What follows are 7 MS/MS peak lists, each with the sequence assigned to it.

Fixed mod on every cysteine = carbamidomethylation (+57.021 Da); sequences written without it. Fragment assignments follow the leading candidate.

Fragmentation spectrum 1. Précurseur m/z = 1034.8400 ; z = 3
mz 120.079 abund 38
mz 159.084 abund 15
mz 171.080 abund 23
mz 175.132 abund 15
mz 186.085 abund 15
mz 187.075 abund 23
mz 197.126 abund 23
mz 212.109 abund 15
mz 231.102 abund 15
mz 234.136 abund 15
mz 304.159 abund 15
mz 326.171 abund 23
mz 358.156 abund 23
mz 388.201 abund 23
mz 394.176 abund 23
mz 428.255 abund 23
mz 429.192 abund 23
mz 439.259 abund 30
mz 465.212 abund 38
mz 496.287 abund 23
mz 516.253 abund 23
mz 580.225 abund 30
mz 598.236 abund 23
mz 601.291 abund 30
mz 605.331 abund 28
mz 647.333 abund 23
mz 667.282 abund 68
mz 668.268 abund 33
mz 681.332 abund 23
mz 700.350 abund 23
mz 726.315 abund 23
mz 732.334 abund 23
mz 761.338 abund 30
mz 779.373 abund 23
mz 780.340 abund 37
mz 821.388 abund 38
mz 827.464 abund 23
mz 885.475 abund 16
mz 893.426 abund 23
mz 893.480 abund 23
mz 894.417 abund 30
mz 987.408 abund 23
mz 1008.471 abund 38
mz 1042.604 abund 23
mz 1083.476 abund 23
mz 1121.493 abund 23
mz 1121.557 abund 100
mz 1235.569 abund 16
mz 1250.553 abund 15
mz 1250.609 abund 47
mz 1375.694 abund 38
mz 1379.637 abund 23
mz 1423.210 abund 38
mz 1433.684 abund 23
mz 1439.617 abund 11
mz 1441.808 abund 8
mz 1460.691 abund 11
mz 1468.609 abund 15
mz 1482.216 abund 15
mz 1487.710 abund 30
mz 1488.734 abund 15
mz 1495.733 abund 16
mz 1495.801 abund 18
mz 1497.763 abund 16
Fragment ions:
187.075,b2
394.176,y3
428.255,int(EGLK)
439.259,int(PVLE)
465.212,y4
667.282,y6
780.340,y7
893.426,y8
1008.471,y9
1121.557,y10
1250.609,y11
1379.637,y12
1423.210,y25(2+)
Peptide call: DAAPVLEGLKEEEITQEEIDLLSDACSK (confidence 0.90)
Mass error: +0.6 ppm
Bonds covered: 11 of 27

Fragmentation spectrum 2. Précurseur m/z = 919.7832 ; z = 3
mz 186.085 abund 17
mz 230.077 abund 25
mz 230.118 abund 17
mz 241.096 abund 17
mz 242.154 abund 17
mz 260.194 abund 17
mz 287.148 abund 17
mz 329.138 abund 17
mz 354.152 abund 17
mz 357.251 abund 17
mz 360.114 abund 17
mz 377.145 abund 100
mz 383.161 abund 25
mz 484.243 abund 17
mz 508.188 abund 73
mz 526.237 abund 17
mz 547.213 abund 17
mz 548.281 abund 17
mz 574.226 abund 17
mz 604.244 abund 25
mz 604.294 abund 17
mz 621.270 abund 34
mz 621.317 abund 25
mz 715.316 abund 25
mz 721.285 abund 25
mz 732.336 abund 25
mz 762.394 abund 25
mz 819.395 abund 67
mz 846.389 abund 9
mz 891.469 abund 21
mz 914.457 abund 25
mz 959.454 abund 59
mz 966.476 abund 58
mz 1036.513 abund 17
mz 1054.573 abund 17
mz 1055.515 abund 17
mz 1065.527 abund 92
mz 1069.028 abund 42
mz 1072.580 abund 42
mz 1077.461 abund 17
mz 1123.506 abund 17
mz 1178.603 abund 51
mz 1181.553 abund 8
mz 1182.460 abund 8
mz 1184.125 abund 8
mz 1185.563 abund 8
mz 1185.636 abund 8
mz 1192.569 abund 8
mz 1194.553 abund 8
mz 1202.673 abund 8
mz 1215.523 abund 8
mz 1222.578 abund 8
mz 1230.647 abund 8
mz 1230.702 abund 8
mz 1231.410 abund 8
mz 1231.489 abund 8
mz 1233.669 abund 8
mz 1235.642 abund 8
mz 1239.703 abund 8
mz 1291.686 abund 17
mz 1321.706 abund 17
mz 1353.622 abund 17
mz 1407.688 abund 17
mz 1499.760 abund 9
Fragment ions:
230.077,b2
360.114,b3-17
377.145,b3
508.188,b4
604.244,b5-17
621.270,b5
819.395,y7
891.469,y15(2+)
966.476,y8
1065.527,y9
1069.028,y19(2+)
1123.506,b10
1178.603,y10
1291.686,y11
Peptide call: NDFMLPNGSFTQNLLVFGNSWEVK (confidence 0.90)
Mass error: +0.3 ppm
Bonds covered: 11 of 23

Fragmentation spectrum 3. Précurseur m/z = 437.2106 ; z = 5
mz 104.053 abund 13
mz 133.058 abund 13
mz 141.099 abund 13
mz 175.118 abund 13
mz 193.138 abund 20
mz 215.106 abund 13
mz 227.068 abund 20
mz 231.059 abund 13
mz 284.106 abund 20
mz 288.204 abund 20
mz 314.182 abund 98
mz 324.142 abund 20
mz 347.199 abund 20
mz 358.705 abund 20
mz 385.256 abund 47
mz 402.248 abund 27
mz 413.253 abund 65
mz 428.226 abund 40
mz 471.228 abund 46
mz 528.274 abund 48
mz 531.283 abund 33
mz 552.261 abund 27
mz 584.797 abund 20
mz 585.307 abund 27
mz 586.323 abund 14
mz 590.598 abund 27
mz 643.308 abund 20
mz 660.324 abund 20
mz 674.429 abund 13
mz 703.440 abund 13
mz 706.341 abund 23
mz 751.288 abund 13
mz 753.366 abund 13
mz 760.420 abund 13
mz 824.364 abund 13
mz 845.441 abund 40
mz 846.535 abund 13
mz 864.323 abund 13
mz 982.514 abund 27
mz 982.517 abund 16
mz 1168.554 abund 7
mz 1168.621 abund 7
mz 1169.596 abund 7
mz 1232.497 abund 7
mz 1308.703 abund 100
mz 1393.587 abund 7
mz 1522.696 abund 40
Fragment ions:
175.118,y1
288.204,y2
314.182,b4
358.705,y6(2+)
385.256,a5
402.248,y3
413.253,b5
471.228,y11(3+)
528.274,b6
531.283,y4
552.261,y13(3+)
584.797,y9(2+)
590.598,y14(3+)
643.308,b7
706.341,y11(2+)
753.366,b8-18
845.441,y7
982.514,y8
1522.696,y12-17
Peptide call: KGAGVDDQENWHEGKENIR (confidence 0.99)
Mass error: -1.5 ppm
Bonds covered: 13 of 18

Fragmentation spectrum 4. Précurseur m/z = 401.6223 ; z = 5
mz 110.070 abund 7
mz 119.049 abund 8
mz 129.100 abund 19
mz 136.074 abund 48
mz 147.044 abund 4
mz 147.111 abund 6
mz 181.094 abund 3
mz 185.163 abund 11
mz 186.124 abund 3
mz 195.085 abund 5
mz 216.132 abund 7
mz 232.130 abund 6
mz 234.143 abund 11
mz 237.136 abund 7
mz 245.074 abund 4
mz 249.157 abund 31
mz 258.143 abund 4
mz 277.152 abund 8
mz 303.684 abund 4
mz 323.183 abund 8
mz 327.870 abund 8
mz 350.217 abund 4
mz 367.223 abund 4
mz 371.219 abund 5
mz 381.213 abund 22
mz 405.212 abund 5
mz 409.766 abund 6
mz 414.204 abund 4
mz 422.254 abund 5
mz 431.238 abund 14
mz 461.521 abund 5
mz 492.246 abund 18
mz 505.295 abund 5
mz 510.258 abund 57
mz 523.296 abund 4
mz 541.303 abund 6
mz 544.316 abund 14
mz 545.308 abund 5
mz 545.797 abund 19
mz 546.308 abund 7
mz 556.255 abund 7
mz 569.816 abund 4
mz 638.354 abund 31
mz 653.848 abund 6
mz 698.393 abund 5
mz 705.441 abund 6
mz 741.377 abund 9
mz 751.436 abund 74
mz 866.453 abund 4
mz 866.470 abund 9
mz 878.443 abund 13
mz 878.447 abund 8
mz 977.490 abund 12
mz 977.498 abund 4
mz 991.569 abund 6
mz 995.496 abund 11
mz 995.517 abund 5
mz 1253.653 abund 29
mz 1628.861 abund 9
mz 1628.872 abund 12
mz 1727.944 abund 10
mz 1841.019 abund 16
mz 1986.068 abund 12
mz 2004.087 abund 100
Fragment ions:
110.070,H immonium
129.100,y1-18
136.074,Y immonium
147.111,y1
186.124,int(GK)
216.132,y2-18
234.143,y2
237.136,int(VH)
245.074,int(ED)
249.157,a2
258.143,int(KE)
277.152,b2
323.183,int(HGK)
350.217,int(IVH)
367.223,y6-18(2+)
381.213,y3
405.212,int(KEF)
492.246,y4-18
505.295,b9(2+)
510.258,y4
545.797,y9-18(2+)
569.816,b10(2+)
638.354,y5
653.848,y11(2+)
698.393,b6
751.436,y6
866.470,y7
977.498,y8-18
991.569,b9-18
995.496,y8
1253.653,b11
1628.861,y14
1727.944,y15
1841.019,y16
2004.087,parent
Peptide call: YIVHGKPTLEDLKEFSK (confidence 0.99)
Mass error: +1.2 ppm
Bonds covered: 12 of 16
Species: Sus scrofa

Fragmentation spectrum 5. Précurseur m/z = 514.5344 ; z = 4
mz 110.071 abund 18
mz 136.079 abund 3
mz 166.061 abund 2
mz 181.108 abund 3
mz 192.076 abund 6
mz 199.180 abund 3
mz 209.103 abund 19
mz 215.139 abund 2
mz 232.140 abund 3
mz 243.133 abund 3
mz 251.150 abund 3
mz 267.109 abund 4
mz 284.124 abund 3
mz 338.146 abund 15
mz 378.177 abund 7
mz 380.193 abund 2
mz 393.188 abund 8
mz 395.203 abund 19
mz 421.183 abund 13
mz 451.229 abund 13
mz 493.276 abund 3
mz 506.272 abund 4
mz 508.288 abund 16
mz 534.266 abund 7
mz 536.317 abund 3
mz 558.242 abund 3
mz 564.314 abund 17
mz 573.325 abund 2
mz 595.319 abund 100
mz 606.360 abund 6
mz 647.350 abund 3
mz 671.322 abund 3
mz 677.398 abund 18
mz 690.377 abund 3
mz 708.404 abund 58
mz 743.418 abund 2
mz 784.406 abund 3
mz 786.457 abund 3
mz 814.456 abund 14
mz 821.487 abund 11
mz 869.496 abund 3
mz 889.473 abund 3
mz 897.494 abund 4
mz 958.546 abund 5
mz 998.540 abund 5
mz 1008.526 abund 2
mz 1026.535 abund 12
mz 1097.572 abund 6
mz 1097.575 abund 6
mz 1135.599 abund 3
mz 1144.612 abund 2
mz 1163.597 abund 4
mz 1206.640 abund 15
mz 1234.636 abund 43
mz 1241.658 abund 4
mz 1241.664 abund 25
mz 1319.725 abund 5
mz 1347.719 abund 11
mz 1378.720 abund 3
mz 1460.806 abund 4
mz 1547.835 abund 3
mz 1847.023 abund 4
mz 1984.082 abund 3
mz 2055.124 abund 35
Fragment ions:
110.071,H immonium
181.108,a2
209.103,b2
215.139,int(EL-28)
232.140,y2
243.133,int(EL)
251.150,int(LH)
267.109,int(HE)
284.124,int(PGE)
338.146,b3
378.177,y3-17
380.193,int(HEL)
395.203,y3
421.183,int(HPGE)
451.229,b4
493.276,int(HELI)
508.288,y4
534.266,int(PGEHI)
536.317,a5
564.314,b5
573.325,y15(3+)
595.319,y5
647.350,int(PGEHII)
677.398,b6
708.404,y6
786.457,a7
814.456,b7
821.487,y7
958.546,y8
1097.575,b10
1144.612,y10
1206.640,a11
1234.636,b11
1241.664,y11
1319.725,a12
1347.719,b12
1378.720,y12
1460.806,b13
1547.835,b14
1847.023,y16
1984.082,y17
2055.124,parent
Peptide call: AHELILHPGEHIISIYGR (confidence 0.99)
Mass error: +1.1 ppm
Bonds covered: 15 of 17

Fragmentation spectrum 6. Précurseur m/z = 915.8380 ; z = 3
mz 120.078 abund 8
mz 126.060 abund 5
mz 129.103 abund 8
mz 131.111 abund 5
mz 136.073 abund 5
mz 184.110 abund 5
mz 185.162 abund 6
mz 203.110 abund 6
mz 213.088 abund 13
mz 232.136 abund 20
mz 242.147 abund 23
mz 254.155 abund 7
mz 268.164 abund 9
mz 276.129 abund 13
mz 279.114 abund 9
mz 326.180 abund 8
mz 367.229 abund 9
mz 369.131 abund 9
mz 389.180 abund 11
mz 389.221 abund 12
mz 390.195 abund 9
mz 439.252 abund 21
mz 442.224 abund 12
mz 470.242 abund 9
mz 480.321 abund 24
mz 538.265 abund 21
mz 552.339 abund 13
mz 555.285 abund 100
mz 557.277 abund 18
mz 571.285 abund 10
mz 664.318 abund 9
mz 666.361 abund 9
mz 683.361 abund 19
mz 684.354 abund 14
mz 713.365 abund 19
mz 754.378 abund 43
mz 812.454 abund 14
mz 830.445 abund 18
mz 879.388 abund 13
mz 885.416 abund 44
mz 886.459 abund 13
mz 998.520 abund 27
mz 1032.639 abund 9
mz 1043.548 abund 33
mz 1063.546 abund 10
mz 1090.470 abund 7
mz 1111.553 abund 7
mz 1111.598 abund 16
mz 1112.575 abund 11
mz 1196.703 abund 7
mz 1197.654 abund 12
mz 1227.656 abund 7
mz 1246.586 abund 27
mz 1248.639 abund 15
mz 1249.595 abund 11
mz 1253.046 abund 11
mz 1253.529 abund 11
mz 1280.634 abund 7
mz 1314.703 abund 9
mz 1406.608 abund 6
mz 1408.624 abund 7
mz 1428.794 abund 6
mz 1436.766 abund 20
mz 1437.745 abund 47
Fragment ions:
232.136,y2
242.147,int(VAA)
268.164,int(LPG)
389.180,b4
439.252,int(LPDI)
470.242,b5-18
480.321,int(PGLVL)
538.265,y5-17
552.339,int(PDILL)
555.285,y5
683.361,y6
754.378,y7
830.445,b9
885.416,y8
998.520,y9
1111.598,y10
1314.703,y26-18(2+)
1436.766,y13
Peptide call: VTMGVAASLPGLVLPDILLMAQPPEGR (confidence 0.90)
Mass error: -1.7 ppm
Bonds covered: 10 of 26

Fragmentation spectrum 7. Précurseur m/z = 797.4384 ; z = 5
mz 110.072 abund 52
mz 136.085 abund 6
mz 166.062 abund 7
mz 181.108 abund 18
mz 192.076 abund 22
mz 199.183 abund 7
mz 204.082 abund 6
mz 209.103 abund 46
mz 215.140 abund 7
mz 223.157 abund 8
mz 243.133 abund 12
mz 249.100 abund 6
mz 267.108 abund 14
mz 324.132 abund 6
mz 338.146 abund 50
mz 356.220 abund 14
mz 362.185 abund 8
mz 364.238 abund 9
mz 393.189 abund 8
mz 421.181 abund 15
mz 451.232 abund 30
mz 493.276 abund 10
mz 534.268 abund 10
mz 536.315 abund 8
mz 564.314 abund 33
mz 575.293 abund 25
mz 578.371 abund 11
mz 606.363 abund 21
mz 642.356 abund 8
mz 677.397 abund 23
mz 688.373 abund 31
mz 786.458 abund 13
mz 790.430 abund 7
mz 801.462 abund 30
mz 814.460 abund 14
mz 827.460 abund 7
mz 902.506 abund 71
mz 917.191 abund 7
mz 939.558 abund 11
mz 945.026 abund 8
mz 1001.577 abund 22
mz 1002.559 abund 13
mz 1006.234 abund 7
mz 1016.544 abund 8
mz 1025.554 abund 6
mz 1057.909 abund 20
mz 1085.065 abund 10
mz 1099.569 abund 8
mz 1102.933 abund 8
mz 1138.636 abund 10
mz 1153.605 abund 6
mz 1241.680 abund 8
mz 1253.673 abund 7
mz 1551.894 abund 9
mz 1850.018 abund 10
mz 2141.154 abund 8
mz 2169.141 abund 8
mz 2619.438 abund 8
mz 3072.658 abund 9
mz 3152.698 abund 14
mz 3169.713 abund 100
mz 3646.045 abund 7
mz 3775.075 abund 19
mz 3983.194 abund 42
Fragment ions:
110.072,H immonium
181.108,a2
209.103,b2
215.140,int(TL)
243.133,int(EL)
249.100,int(HE-18)
267.108,int(HE)
324.132,int(GEH)
338.146,b3
356.220,int(ELI)
364.238,int(ILH)
421.181,int(HPGE)
451.232,b4
493.276,int(HELI)
534.268,int(PGEHI)
564.314,b5
575.293,y5
677.397,b6
688.373,y6
801.462,y7
814.460,b7
902.506,y8
917.191,y23(3+)
1001.577,y9
1102.933,y28(3+)
1138.636,y10
1153.605,y19-17(2+)
1253.673,y21-17(2+)
2619.438,y22-17
3072.658,y26
3152.698,y27-17
3169.713,y27
3646.045,y31
3775.075,y32
Peptide call: AHELILHPGEHIISIYGRYRTFLQHVTLITNQGR (confidence 0.90)
Mass error: +2.9 ppm
Bonds covered: 14 of 33

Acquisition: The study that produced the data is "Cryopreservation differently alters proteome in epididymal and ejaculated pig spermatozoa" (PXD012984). The origin of the sample is Sus scrofa domesticus. Sperm pellets extracted in urea/thiourea/CHAPS buffer, cleaned by 1D SDS-PAGE, in-gel trypsin digestion; nanoLC C18 180 min gradient on TripleTOF 5600, data-dependent acquisition for the spectral library and SWATH for quantification. Sample conditions: material: spermatozoa. Proteolysis: trypsin. Spectrometer: TripleTOF 5600.